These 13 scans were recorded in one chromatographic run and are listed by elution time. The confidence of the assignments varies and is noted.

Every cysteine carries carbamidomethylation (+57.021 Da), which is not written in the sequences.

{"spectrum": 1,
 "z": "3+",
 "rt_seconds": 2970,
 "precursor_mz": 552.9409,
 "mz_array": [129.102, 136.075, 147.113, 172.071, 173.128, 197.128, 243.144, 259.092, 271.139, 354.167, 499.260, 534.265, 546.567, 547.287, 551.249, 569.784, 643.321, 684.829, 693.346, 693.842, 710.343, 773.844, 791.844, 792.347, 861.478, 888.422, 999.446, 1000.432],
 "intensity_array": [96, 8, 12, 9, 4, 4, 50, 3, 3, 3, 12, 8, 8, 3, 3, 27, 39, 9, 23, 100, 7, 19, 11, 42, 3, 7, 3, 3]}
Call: GGGVTFAARPQ[Deamidated]DHSQK (likely) / GGGVTFAARPQDHSQ[Deamidated]K (unlikely)
Same sequence; the site is what is uncertain.
Protein match: Large ribosomal subunit protein uL4 (rplD, Q88QN4)
Measured neutral mass: 1655.801 Da
Fragment matches under the best match:
129.102: y1-H2O
147.113: y1
172.071: b3
243.144: a4
271.139: b4
499.260: y4
534.265: y9(2+)
569.784: y10(2+)
643.321: y11(2+)
684.829: y12-H2O(2+)
693.842: y12(2+)

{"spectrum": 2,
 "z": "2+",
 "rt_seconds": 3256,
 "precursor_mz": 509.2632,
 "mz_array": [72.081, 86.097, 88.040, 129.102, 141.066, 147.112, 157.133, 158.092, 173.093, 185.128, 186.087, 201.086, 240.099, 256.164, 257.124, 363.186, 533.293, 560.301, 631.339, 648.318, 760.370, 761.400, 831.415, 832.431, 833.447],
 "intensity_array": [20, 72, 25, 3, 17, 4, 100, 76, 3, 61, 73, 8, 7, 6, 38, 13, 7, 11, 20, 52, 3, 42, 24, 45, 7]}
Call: NAALN[Deamidated]GISEK (confident)
Modifications: deamidation on N5
Precursor mass error: -2.0 ppm
Matched intensity: 81%
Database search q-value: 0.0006
Protein match: Ribosomal RNA large subunit methyltransferase I (rlmI, Q88CQ3)
Measured neutral mass: 1016.512 Da
Order not shown by the fragments: N1-A2, G6-I7, S8-E9
Fragment matches:
86.097: Imm-L/I
129.102: y1-H2O
147.112: y1
157.133: int AL-CO
158.092: a2
185.128: int AL
186.087: b2
240.099: b3-NH3
256.164: int AAL
257.124: b3
363.186: y3
533.293: y5
648.318: y6
761.400: y7
832.431: y8

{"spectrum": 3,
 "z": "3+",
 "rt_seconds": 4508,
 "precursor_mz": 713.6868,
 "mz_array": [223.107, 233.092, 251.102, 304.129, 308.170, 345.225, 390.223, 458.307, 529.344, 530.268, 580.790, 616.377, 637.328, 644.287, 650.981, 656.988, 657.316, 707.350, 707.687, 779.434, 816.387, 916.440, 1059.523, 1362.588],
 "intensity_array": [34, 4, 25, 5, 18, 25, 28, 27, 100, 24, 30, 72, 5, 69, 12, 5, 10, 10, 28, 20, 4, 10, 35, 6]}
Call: IGHTVEVQDTPENRGMIN[Deamidated]K (possible) / IGHTVEVQDTPEN[Deamidated]RGMINK (unlikely)
Same sequence; the site is what is uncertain.
Protein match: Large ribosomal subunit protein uL30 (rpmD, Q88QL7)
Measured neutral mass: 2138.039 Da
Fragment matches under the best match:
308.170: b3
530.268: y9(2+)
580.790: y10(2+)
637.328: b6
656.988: y17(3+)
707.687: parent-H2O(3+)
816.387: y14(2+)
916.440: y16(2+)
1059.523: y9

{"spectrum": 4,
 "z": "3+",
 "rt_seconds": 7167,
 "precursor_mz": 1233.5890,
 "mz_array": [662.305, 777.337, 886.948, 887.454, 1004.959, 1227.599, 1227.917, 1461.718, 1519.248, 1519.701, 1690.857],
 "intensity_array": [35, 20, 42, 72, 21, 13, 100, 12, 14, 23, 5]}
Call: QVLTQQYGVESSRVDSVGYGETRPVADN[Deamidated]ATEEGR (possible)
Measured neutral mass: 3697.745 Da
Fragment matches:
662.305: y6
777.337: y7
1004.959: y19(2+)
1227.599: parent-H2O(3+)
1227.917: parent-NH3(3+)
1461.718: b27(2+)
1519.248: b28(2+)
1690.857: b15

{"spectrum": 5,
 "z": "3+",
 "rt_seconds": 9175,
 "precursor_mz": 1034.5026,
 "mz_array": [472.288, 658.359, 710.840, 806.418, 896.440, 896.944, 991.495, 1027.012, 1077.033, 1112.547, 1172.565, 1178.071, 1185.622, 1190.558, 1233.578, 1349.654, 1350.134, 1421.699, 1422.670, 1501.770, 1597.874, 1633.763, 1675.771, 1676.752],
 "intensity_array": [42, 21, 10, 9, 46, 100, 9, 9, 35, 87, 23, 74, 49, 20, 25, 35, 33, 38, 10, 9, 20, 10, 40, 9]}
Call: ITGMSQQMATASEQQSHVAEDINQQIVR isolated at M+1 (possible)
Measured neutral mass: 3100.486 Da (M+1 peak)
Fragment matches:
1077.033: y19(2+)
1112.547: y20(2+)
1178.071: y21(2+)
1185.622: y10
1233.578: y22-NH3(2+)
1349.654: y24(2+)

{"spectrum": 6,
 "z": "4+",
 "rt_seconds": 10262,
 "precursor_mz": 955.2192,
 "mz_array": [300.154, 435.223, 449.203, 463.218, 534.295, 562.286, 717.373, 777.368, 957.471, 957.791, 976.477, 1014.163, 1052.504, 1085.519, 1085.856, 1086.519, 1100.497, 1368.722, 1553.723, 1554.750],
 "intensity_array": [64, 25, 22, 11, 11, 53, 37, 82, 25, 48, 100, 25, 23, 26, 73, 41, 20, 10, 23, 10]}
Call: LADYVVDIGPGAGVHGGQIVAEGSPQEVMDHPDSLTGK isolated at M+2 (probable)
Modifications: none
Matched intensity: 85%
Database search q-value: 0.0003
Protein match: UvrABC system protein A (uvrA, Q88QK7)
Measured neutral mass: 3816.848 Da (M+2 peak)
Order not shown by the fragments: L1-D3, P10-S24, P25-V28, M29-H31, P32-K38
Fragment matches:
300.154: b3
435.223: a4
449.203: int ADYV
463.218: b4
534.295: a5
562.286: b5
717.373: y7
777.368: y14(2+)
957.471: y29(3+)
976.477: y30(3+)
1014.163: y31(3+)
1052.504: y32(3+)
1085.519: y33(3+)
1085.856: y33(3+) 13C
1100.497: y10
1553.723: y14

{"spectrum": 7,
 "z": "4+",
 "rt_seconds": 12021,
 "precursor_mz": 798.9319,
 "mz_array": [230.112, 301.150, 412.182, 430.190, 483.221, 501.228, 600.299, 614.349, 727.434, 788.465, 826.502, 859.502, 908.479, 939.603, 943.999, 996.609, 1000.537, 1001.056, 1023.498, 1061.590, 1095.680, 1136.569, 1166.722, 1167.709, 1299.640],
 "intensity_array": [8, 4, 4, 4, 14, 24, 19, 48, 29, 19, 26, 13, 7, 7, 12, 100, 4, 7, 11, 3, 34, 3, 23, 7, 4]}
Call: ALLAHLKDNPQLLGEDSALMTTASTQALLR isolated at M+1 (possible)
Measured neutral mass: 3191.698 Da (M+1 peak)
Fragment matches:
788.465: y7
859.502: y8
908.479: b17(2+)
943.999: b18(2+)
1000.537: b19(2+)
1061.590: y10

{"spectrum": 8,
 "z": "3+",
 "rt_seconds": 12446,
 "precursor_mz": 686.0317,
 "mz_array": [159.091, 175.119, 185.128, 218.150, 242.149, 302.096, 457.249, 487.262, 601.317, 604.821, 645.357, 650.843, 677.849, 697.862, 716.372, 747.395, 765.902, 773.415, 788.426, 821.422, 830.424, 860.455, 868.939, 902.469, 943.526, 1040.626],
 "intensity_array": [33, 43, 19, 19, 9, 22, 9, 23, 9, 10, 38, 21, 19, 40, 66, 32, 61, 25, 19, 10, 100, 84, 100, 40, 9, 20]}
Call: LAGTPLASWSQGLQAQLDAK isolated at M+1 (probable)
Modifications: none
Matched intensity: 25%
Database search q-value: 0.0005
Protein match: tRNA U34 carboxymethyltransferase (cmoB, Q88MX8)
Measured neutral mass: 2055.073 Da (M+1 peak)
Order not shown by the fragments: L1-A2, T4-A7, S8-Q11, G12-L13, A15-D18, A19-K20
Fragment matches:
159.091: Imm-W
185.128: b2
218.150: y2
242.149: b3
645.357: y6
716.372: y13(2+)
773.415: y7
943.526: y9

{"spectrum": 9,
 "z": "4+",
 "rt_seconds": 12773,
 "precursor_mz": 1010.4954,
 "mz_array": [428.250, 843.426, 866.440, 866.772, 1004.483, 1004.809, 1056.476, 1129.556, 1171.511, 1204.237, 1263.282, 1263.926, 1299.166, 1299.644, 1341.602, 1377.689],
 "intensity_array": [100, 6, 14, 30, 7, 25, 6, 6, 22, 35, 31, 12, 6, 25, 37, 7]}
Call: HLSEDEAQKTLDQ[Deamidated]ALPFRDAFIAVGLDSSEMGHPPSK isolated at M+1 (unlikely) / HLSEDEAQ[Deamidated]KTLDQALPFRDAFIAVGLDSSEMGHPPSK isolated at M+1 (unlikely) / HLSEDEAQKTLDQALPFRDAFIAVGLDSSEMGHPPSK isolated at M+2 (unlikely)
A deamidated peptide is hard to tell from a heavier isotope of the unmodified one.
Measured neutral mass: 4037.952 Da (M+1 peak)
Fragment matches under the best match:
428.250: y4
866.772: b23(3+)
1056.476: y10
1171.511: y11
1204.237: b33(3+)
1263.282: y35(3+)
1299.644: b23(2+)
1341.602: y13
1377.689: b25(2+)

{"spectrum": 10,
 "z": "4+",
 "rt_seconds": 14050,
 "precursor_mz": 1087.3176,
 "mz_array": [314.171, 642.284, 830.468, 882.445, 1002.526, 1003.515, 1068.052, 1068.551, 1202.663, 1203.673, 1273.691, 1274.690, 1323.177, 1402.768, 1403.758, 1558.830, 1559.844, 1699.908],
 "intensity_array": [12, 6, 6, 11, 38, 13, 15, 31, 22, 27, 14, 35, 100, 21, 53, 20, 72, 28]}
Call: AELIPHLQWLQEQLPNAEVMPISAQQGHNLDALEAQIAK isolated at M+2 (possible)
Measured neutral mass: 4345.241 Da (M+2 peak)
Fragment matches:
314.171: b3
882.445: y25(3+)
1002.526: y19(2+)
1068.052: y20(2+)
1068.551: y20(2+) 13C
1323.177: y25(2+)
1699.908: b14

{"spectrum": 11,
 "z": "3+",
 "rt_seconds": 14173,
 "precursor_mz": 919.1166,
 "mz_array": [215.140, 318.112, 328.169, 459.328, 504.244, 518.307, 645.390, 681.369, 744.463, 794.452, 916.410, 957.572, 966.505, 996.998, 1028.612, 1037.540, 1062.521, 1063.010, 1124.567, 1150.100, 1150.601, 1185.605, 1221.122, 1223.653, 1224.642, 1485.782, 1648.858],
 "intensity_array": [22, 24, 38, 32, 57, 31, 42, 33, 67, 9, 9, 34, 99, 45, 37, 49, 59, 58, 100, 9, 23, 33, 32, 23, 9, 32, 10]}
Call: LTMADVMGESAYNDDLANVVADLKAK isolated at M+1 (probable)
Modifications: none
Matched intensity: 44%
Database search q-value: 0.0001
Protein match: Arginine--tRNA ligase (argS, Q88CU1)
Measured neutral mass: 2754.328 Da (M+1 peak)
Order not shown by the fragments: L1-T2, M3-V6, G8-A11, N13-L16, N18-V19, A21-D22, L23-K26
Fragment matches:
215.140: b2
318.112: int MAD
328.169: b3-H2O
459.328: y4
645.390: y6
744.463: y7
957.572: y9
996.998: y19(2+)
1028.612: y10
1062.521: y20(2+)
1485.782: y14
1648.858: y15

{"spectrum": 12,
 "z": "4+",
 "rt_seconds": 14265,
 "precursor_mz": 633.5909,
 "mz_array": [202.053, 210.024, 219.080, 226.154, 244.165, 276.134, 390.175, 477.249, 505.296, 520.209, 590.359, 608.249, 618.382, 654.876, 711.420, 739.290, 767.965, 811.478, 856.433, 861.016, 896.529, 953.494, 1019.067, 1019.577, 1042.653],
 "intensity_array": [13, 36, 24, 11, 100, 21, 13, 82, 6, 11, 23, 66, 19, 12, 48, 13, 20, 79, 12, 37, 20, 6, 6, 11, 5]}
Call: AM[Oxidation]FQNMAVSLIEHELIKTTLPK isolated at M+1 (confident)
Modifications: oxidation on M2
Matched intensity: 73%
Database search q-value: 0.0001
Protein match: Large ribosomal subunit protein bL17 (rplQ, Q88QL0)
Measured neutral mass: 2530.334 Da (M+1 peak)
Order not shown by the fragments: A1-M2, F3-Q4, E14-L20, P21-K22
Fragment matches:
219.080: b2
226.154: y2-H2O
244.165: y2
276.134: int FQ
390.175: int FQN
590.359: y10(2+)
608.249: b5
654.876: y11(2+)
711.420: y12(2+)
739.290: b6
767.965: y13(2+)
811.478: y14(2+)
861.016: y15(2+)
896.529: y16(2+)
1019.067: y18(2+)
1019.577: y18(2+) 13C
1042.653: y9

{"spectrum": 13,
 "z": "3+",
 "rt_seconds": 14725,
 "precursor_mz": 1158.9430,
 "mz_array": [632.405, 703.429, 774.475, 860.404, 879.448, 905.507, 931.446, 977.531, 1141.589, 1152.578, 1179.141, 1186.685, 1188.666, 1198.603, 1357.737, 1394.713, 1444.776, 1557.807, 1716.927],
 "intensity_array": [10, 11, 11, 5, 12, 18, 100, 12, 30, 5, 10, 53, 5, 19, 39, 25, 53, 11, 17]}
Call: REIMGCIAPLGPVYQAGTLSGNPLAMAAGLTTLK isolated at M+3 (likely) / REIMGCIAPLGPVYQ[Deamidated]AGTLSGNPLAMAAGLTTLK isolated at M+2 (unlikely)
A deamidated peptide is hard to tell from a heavier isotope of the unmodified one.
Protein match: Glutamate-1-semialdehyde 2,1-aminomutase (hemL, Q88DP0)
Measured neutral mass: 3473.807 Da (M+3 peak)
Fragment matches under the best match:
632.405: y6
703.429: y7
774.475: y8
860.404: b7
905.507: y9
931.446: b8
1141.589: b10
1186.685: y12
1198.603: b11
1357.737: y14
1394.713: b13
1444.776: y15
1557.807: b14

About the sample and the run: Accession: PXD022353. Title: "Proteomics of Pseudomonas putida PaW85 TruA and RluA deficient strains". The sample originates from Pseudomonas putida KT2440. Experimental condition: strain: PaW85 (KT2440 isogenic); material: whole cells; genotype: rluA deletion; medium: M9 glucose + casamino acids; time: mid-log phase. The digestion used trypsin. Instrument = LTQ Orbitrap XL.